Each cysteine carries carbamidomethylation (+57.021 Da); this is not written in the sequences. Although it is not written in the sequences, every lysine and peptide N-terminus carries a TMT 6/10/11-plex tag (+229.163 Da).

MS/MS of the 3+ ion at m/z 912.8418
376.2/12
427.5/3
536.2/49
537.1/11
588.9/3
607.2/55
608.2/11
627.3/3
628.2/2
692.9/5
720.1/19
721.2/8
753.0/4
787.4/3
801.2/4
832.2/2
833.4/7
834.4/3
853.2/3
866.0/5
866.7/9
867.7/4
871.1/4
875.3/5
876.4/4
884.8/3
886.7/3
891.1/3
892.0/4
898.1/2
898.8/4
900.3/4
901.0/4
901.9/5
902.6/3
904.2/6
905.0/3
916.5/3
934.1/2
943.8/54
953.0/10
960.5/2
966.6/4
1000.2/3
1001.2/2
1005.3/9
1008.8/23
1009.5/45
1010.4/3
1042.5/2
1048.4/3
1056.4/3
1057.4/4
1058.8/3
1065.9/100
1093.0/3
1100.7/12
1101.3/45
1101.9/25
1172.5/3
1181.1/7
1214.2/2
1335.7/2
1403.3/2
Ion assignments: y1 376.2, y2 536.2, y3 607.2, y4 720.1, y5 833.4, y7 1005.3, y14^2 875.3, b5 787.4, b6 900.3, b16^2 953.0, b17^2 1009.5, b18^2 1065.9, b20^2 1181.1, b16-H2O^2 943.8, b14^2 or y14-H2O^2 866.7, b19^2 or y8-H2O 1100.7, y2 M+1 537.1, y3 M+1 608.2, y4 M+1 721.2, y5 M+1 834.4
Top candidate: LESLDISNTSITDITALLACK
Estimated probability: 0.99
Calculated monoisotopic mass: 2735.5032 Da
Precursor error: +0.1 ppm
Explained intensity: 65%
Bond coverage: 9 of 20
Protein match: Protein zyg-11 homolog B (Zyg11b, Q3UFS0)
Position in protein: 188-208
Measured neutral mass: 2735.504 Da
Order taken from the database: L1-D5, N8-I14, T15-A16

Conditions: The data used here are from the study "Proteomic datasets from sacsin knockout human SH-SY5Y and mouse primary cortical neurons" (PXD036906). Species: Mus musculus. The digestion used trypsin. The spectra were recorded with CID fragmentation. The fragment scans are low resolution (about ±0.5 m/z).